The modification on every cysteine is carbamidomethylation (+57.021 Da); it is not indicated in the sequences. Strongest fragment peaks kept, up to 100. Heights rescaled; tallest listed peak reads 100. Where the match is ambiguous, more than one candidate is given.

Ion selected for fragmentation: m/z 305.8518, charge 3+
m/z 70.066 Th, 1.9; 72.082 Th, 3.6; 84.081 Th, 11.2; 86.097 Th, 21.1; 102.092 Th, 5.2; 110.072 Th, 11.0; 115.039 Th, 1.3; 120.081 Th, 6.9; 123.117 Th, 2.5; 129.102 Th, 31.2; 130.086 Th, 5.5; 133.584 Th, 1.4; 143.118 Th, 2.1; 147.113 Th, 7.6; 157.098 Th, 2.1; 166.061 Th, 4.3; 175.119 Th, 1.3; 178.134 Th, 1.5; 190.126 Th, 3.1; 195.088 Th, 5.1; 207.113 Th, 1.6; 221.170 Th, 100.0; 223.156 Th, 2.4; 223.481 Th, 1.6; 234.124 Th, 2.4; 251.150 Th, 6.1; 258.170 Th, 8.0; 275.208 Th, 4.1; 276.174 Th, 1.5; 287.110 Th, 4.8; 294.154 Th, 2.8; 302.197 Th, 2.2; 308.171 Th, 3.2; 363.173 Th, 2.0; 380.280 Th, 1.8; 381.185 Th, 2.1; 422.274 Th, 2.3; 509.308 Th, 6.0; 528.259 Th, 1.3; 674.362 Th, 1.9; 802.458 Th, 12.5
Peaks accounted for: {"y1+ +K": 147.11, "y2+ +K": 275.21, "y3+ +F": 422.27, "y4+ +S": 509.31, "y7+ +HGV": 802.46, "b2+ +LH": 251.15, "b3+ +G": 308.17, "y1-H2O+": 129.10, "y1-NH3+": 130.09, "a2+": 223.16, "internal HGV": 294.15, "internal HGVS": 381.19, "imm V": 72.08, "imm K-NH3": 84.08, "imm L/I": 86.10, "imm H": 110.07, "imm F": 120.08}
Top hit: LHGVSFKK
Chance of being right: 99%
Chemical formula: C43H70N12O10; Precursor mass error: -0.2 ppm; Bonds covered: 7 of 7; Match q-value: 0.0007; Precursor neutral mass: 914.534 Da; Stretches of unproven order: none

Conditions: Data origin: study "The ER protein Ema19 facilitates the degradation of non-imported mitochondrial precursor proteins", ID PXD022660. Organisms in this study: Chlamydomonas reinhardtii and Saccharomyces cerevisiae. Recorded for this sample: material: cell lysate; medium: full medium with 2% glucose; extract: GFP-Trap co-immunoprecipitation, on-bead tryptic digest. The enzyme used for digestion was trypsin. For these measurements the instrument was Q Exactive HF. Where isotope peaks gave a fragment's charge, it was converted to its singly charged m/z.